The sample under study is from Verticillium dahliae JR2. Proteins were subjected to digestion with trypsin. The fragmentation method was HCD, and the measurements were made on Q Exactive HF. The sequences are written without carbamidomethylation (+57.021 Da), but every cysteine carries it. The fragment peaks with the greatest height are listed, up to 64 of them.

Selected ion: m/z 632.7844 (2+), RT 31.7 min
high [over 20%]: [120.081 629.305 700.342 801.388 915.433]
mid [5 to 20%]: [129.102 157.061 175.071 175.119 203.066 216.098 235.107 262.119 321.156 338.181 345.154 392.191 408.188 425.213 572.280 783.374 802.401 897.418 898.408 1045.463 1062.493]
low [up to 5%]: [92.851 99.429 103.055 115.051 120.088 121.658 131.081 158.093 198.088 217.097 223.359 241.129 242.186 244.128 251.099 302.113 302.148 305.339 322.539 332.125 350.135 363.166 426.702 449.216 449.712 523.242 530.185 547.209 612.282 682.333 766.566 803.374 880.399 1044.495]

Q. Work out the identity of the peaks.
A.
- imm. F, 120.081
- y_5, 629.305
- y_6, 700.342
- y_7, 801.388
- y_8, 915.433
- y_8-NH3, 898.408
- y_3, 425.213
- internal-FN, 262.119
- b_2, 203.066
- y_1, 175.119
- internal-NT, 216.098
- a_2, 175.071
- y_7-H2O, 783.374
- y_8-H2O, 897.418
- y_4, 572.280
- y_9, 1062.493
- internal-FS, 235.107
- y_7-H2O(2+), 392.191
- y_2-NH3, 321.156
- y_3-NH3, 408.188
- y_9-NH3, 1045.463
- internal-FNT-H2O, 345.154
- y_2, 338.181
- internal-FS-H2O, 217.097
- b_3, 350.135
- y_8-H2O(2+), 449.216
- b_3-H2O, 332.125
- y_1-NH3, 158.093
- internal-FNT, 363.166
- internal-NT-H2O, 198.088
- b_5-H2O, 547.209
- y_6-H2O, 682.333
- y_9-NH3(2+), 523.242
- y_5-NH3, 612.282
- y_9-H2O, 1044.495

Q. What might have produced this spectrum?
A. SDFNTAGFSYR (secure)

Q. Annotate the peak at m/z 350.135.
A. Ion b_3 is the peak at m/z 350.135: the first 3 residues (SDF), charge 1+.

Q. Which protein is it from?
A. Pyruvate decarboxylase (BJF96_g10023, A0A2J8D0J1), residues 298 to 308.

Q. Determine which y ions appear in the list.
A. y1, y2, y3, y4, y5, y6, y7, y8 and y9.